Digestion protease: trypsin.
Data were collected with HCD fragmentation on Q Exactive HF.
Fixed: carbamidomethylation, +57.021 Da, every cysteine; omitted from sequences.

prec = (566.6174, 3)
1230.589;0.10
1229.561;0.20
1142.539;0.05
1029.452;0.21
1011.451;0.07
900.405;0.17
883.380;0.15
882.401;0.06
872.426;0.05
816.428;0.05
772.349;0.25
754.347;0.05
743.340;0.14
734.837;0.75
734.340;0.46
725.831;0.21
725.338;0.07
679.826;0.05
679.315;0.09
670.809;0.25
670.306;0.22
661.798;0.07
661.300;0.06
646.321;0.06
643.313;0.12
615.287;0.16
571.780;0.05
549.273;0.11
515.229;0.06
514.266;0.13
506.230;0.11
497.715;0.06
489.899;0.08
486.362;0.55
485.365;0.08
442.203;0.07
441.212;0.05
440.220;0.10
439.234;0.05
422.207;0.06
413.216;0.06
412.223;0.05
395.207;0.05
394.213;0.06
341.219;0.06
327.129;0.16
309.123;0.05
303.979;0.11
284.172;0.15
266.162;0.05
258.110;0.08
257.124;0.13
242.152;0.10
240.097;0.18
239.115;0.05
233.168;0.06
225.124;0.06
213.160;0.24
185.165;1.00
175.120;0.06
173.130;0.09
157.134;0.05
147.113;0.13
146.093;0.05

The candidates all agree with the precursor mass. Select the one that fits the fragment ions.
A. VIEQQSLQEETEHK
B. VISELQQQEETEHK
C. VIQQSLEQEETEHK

The peptide is VIQQSLEQEETEHK (C). The b and y ions that match come to 9 for A, 9 for B and 16 for C.

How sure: confident
Labelled peaks: 147.11 [y1], 185.17 [a2], 213.16 [b2], 240.10 [int. EQ-18], 242.15 [int. IQ], 257.12 [int. QQ], 258.11 [int. EQ], 266.16 [y2-18], 284.17 [y2], 341.22 [b3], 395.21 [y3-18], 413.22 [y3], 506.23 [y8-18^2], 514.27 [y4], 515.23 [y8^2], 615.29 [y10^2], 643.31 [y5], 670.31 [y11-18^2], 670.81 [y11-17^2], 679.32 [y11^2], 734.34 [y12-18^2], 734.84 [y12-17^2], 743.34 [y12^2], 754.35 [y6-18], 772.35 [y6], 882.40 [y7-18], 883.38 [y7-17], 900.41 [y7], 1011.45 [y8-18], 1029.45 [y8], 1142.54 [y9], 1229.56 [y10]